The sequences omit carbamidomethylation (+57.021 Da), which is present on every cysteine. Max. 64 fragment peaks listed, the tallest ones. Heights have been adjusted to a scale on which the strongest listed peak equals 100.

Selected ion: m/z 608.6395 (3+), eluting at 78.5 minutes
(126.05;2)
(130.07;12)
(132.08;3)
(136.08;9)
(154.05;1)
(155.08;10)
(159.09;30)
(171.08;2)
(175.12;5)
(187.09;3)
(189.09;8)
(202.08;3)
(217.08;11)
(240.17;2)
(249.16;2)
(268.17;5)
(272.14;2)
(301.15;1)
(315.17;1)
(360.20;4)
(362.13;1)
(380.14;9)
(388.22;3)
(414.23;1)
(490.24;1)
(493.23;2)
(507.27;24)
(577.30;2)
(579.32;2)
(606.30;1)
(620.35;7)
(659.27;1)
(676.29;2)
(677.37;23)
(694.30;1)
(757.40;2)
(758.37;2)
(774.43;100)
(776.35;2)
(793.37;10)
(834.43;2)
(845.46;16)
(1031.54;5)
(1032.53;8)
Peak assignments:
  175.12 y1
  360.20 y3
  507.27 y4
  620.35 y5
  677.37 y6
  774.43 y7
  845.46 y8
  1031.54 y9
  217.08 b2
  380.14 b3
  493.23 b4
  694.30 b6
  793.37 b7
  272.14 y2-NH3
  490.24 y4-NH3
  757.40 y7-NH3
  362.13 b3-H2O
  676.29 b6-H2O
  776.35 b7-NH3
  189.09 a2
  155.08 int PG
  202.08 int SN
  268.17 int PGI
  301.15 int SNV
  315.17 int LSN
  414.23 int LSNV
  136.08 imm Y
  159.09 imm W
Potential peptides:
1) SEYLSNVWAPGIFANR 99%
Mods: none
Theoretical neutral mass: 1822.9002 Da
Precursor error: -2.0 ppm
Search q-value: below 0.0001
Protein's organism: Sordaria macrospora
Neutral mass: 1822.897 Da
Order taken from the database: S1-E2, S5-N6, A14-N15

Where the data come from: Species sampled: Sordaria macrospora. Conditions of this sample: strain: R19027 (wild type); genotype: wild type; genome: PRJNA391581; material: mycelium; time: 7 days; medium: BMM liquid medium; method: trypsin digestion, pH 8. Peptides were produced with trypsin as the protease.